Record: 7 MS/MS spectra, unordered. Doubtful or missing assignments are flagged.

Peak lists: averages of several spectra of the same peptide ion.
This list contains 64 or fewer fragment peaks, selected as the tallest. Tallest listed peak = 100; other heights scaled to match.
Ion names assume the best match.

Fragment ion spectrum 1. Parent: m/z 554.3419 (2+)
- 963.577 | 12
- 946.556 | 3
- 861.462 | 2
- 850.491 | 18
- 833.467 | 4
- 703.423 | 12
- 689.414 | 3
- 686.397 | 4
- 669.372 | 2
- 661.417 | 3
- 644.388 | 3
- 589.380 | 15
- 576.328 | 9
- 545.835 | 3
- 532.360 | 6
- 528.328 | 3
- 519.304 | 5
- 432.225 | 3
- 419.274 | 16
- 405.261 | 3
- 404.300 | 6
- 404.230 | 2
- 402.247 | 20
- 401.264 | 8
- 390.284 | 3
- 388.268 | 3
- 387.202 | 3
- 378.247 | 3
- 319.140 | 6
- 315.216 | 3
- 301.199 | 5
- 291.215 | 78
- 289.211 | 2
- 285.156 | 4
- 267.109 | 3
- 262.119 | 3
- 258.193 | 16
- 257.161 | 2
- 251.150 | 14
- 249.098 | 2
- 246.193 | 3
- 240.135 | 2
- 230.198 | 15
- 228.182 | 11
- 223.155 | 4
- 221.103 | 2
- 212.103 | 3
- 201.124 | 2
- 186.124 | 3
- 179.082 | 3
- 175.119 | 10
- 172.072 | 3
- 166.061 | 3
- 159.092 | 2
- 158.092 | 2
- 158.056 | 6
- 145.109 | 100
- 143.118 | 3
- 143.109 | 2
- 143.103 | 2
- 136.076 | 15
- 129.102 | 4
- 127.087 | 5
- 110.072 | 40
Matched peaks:
291.215,y1
419.274,y2
532.360,y3
589.380,y4
703.423,y5
850.491,y6
258.193,b1
405.261,b2
519.304,b3
576.328,b4
689.414,b5
401.264,y2-H2O
402.247,y2-NH3
686.397,y5-NH3
833.467,y6-NH3
230.198,a1
661.417,a5
545.835,precursor-NH3++
172.072,internal NG
262.119,internal FN
285.156,internal NGL
319.140,internal FNG
432.225,internal FNGL
145.109,cleaved tag
Assignment: [iTRAQ4plex]-IFNGLQK[iTRAQ4plex]
Confidence in the match: 0.99
Chemical formula: C46[13C]6H86N12[15N]2O12; Calculated mass: 1106.6692 Da; Bond coverage: 6 of 6; Species: Plasmodium falciparum

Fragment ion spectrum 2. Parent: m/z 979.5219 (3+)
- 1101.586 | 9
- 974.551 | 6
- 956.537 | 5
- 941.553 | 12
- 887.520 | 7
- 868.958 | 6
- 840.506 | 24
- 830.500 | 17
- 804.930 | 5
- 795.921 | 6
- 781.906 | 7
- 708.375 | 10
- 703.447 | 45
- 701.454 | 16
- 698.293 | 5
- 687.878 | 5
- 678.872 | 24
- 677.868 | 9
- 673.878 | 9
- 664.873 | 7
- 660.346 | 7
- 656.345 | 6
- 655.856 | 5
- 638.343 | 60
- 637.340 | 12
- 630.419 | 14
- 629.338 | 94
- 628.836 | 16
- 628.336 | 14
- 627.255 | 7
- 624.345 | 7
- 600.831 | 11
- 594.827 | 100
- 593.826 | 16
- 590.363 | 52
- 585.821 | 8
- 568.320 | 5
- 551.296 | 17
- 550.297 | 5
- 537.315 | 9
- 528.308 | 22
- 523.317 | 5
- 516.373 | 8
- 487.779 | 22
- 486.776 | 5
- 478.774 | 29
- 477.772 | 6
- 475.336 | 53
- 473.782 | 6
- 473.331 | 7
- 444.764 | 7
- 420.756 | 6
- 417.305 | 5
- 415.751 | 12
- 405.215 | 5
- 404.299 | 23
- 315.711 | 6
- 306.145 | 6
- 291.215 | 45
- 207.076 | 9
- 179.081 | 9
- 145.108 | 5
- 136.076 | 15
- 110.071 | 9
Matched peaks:
291.215,y1
404.299,y2
475.336,y3
590.363,y4
703.447,y5
840.506,y6
420.756,y6++
941.553,y7
1101.586,y8
551.296,y8++
600.831,y9++
708.375,y11++
781.906,y12++
417.305,b1
516.373,b2
630.419,b3
315.711,b3++
701.454,b4
830.500,b5
415.751,b5++
887.520,b6
974.551,b7
487.779,b7++
537.315,b8++
594.827,b9++
638.343,b10++
687.878,b11++
804.930,b13++
868.958,b14++
655.856,y10-H2O++
656.345,y10-NH3++
956.537,b7-H2O
478.774,b7-H2O++
528.308,b8-H2O++
585.821,b9-H2O++
629.338,b10-H2O++
678.872,b11-H2O++
795.921,b13-H2O++
110.071,Imm-H
145.108,cleaved tag
Assignment: [iTRAQ4plex]-K[iTRAQ4plex]VNAEGSVDSVFSQVC[Carbamidomethyl]THLDALK[iTRAQ4plex]
Confidence in the match: 0.99
Chemical formula: C119[13C]9H210N33[15N]3O40S; Calculated mass: 2935.5439 Da; Bond coverage: 22 of 22

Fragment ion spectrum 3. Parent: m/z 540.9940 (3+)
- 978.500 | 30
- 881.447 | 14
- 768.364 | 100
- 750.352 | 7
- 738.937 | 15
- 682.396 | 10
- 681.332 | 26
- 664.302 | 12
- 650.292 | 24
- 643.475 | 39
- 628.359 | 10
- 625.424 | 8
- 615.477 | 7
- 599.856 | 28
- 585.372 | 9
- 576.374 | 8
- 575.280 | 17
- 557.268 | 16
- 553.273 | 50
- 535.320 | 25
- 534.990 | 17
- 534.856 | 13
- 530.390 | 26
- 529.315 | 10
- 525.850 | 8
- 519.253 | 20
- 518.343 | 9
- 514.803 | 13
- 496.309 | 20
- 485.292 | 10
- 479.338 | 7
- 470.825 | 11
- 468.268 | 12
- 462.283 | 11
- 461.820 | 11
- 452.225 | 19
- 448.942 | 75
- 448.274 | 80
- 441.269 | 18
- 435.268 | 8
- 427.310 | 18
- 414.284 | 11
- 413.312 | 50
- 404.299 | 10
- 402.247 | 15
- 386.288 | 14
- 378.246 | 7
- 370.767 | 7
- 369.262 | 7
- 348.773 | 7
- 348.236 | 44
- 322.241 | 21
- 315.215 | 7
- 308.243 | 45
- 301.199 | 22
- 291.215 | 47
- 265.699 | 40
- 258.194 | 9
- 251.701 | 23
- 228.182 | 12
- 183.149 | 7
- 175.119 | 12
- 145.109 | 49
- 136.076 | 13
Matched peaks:
175.119,y1
452.225,y3
553.273,y4
681.332,y5
768.364,y6
881.447,y7
978.500,y8
682.396,y10++
258.194,b1
530.390,b2
265.699,b2++
643.475,b3
322.241,b3++
370.767,b4++
427.310,b5++
470.825,b6++
534.856,b7++
664.302,y5-NH3
750.352,y6-H2O
461.820,b6-H2O++
525.850,b7-H2O++
576.374,b8-H2O++
615.477,a3
534.990,precursor-H2O+++
535.320,precursor-NH3+++
386.288,internal K[iTRAQ4plex]L
136.076,Imm-Y
145.109,cleaved tag
Assignment: [iTRAQ4plex]-LK[iTRAQ4plex]LPISQTYNR
Confidence in the match: 0.99
Chemical formula: C68[13C]6H125N19[15N]2O19; Calculated mass: 1619.9603 Da; Bond coverage: 9 of 10; Species: Plasmodium falciparum

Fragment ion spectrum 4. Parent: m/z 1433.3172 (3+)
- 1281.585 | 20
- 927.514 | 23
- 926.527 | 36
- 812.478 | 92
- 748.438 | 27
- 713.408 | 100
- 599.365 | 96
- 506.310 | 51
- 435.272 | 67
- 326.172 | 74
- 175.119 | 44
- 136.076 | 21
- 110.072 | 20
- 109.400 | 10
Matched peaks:
175.119,y1
435.272,y3
506.310,y4
748.438,y6
599.365,b4
713.408,b5
812.478,b6
926.527,b7
326.172,internal PVE
136.076,Imm-Y
Assignment: [iTRAQ4plex]-INNINVNNSEGNNPVEIVNDEEYEC[Carbamidomethyl]EC[Carbamidomethyl]NEELAFLR
Confidence in the match: 0.60
Not ruled out: something unlisted 0.40

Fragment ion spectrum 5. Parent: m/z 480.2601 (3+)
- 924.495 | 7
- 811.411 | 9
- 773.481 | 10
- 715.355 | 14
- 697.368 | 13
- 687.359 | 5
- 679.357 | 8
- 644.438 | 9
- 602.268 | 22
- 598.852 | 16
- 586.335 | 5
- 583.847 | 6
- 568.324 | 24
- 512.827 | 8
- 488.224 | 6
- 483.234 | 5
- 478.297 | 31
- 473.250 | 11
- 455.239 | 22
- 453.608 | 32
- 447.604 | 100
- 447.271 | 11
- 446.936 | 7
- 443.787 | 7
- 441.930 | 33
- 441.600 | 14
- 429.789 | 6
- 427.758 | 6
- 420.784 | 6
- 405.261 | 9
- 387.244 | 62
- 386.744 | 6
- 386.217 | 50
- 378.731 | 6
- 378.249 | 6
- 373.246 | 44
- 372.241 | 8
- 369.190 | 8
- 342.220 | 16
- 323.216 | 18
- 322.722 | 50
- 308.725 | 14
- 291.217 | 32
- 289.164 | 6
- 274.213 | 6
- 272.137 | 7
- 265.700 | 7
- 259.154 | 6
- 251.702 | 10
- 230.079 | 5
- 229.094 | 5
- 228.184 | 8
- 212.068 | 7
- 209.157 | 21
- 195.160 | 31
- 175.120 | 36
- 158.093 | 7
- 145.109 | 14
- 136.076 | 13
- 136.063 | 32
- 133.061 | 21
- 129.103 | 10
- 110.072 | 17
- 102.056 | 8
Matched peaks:
175.120,y1
289.164,y2
386.217,y3
209.157,b1++
265.700,b2++
644.438,b3
322.722,b3++
773.481,b4
387.244,b4++
443.787,b5++
158.093,y1-NH3
272.137,y2-NH3
369.190,y3-NH3
455.239,y4-H3PO4
568.324,y5-H3PO4
697.368,y6-H3PO4
811.411,y7-H3PO4
924.495,y8-H3PO4
378.731,b4-NH3++
478.297,b6-H3PO4++
583.847,b8-H3PO4++
447.604,precursor-H3PO4+++
102.056,Imm-E
145.109,cleaved tag
Assignment: [iTRAQ4plex]-K[iTRAQ4plex]LNEIS[Phospho]PNR
Confidence in the match: 0.99
Chemical formula: C53[13C]6H104N17[15N]2O20P; Calculated mass: 1437.7585 Da; Bond coverage: 8 of 8

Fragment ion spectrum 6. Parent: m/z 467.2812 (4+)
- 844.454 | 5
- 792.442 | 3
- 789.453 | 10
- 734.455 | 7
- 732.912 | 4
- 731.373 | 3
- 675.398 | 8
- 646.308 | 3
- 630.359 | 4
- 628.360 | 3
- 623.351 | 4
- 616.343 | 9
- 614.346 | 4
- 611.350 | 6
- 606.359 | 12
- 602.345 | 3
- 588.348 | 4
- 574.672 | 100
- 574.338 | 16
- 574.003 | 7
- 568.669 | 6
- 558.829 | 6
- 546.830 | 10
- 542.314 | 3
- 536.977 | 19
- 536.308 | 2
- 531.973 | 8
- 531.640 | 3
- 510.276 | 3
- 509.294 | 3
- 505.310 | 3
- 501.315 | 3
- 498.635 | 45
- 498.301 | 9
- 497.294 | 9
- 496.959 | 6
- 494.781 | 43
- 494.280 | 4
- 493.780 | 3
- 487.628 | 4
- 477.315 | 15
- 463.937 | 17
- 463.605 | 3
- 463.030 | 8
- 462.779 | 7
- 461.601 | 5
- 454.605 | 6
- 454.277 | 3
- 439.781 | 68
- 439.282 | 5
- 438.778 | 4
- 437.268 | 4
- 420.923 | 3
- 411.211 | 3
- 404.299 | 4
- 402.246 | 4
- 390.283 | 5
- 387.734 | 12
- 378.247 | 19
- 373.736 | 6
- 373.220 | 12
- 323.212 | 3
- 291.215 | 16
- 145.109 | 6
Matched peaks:
291.215,y1
378.247,y2
477.315,y3
606.359,y4
439.781,y5++
497.294,y6++
546.830,y7++
611.350,y8++
498.635,y9+++
536.977,y10+++
373.220,b2
323.212,b3++
387.734,b4++
437.268,b5++
494.781,b6++
420.923,b7+++
463.937,b8+++
496.959,b9+++
588.348,y4-H2O
602.345,y8-H2O++
462.779,precursor-H2O++++
402.246,internal K[iTRAQ4plex]E
501.315,internal K[iTRAQ4plex]EV
616.343,internal DK[iTRAQ4plex]EV
145.109,cleaved tag
463.030,precursor-H2O++++ M+1
Assignment: [iTRAQ4plex]-IDK[iTRAQ4plex]EVDK[iTRAQ4plex]EVSK[iTRAQ4plex]
Confidence in the match: 0.99
Chemical formula: C71[13C]12H144N18[15N]4O25; Calculated mass: 1865.0957 Da; Bond coverage: 10 of 10

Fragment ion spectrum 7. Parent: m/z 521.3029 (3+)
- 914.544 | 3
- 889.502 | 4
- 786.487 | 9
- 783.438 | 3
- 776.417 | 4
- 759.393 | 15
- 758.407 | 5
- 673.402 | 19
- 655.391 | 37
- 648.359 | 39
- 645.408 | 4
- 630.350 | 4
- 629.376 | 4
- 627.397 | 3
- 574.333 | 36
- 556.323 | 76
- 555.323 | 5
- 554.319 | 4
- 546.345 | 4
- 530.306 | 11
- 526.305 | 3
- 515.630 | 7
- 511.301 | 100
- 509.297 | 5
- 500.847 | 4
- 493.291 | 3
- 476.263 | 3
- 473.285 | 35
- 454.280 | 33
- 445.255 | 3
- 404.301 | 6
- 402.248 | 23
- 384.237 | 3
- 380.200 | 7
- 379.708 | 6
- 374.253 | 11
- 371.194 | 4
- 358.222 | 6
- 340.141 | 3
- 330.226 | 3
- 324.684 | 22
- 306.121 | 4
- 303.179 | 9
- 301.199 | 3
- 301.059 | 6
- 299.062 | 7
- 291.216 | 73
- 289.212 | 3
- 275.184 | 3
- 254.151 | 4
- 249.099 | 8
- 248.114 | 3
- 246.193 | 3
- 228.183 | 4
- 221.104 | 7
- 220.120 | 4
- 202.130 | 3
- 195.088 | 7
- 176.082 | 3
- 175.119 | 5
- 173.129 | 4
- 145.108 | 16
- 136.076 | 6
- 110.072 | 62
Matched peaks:
291.216,y1
454.280,y2
511.301,y3
648.359,y4
324.684,y4++
776.417,y5
889.502,y6
445.255,y6++
202.130,b1
303.179,b2
402.248,b3
473.285,b4
574.333,b5
673.402,b6
786.487,b7
914.544,b8
526.305,b9++
493.291,y3-H2O
630.350,y4-H2O
759.393,y5-NH3
380.200,y5-NH3++
384.237,b3-H2O
556.323,b5-H2O
655.391,b6-H2O
275.184,a2
374.253,a3
546.345,a5
645.408,a6
515.630,precursor-NH3+++
195.088,internal HG
110.072,Imm-H
136.076,Imm-Y
145.108,cleaved tag
Assignment: [iTRAQ4plex]-GTVATVIQHGYK[iTRAQ4plex]
Confidence in the match: 0.99
Chemical formula: C65[13C]6H116N18[15N]2O19; Calculated mass: 1560.8868 Da; Bond coverage: 11 of 11

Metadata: This one is from Plasmodium falciparum. Spectra were acquired by HCD fragmentation.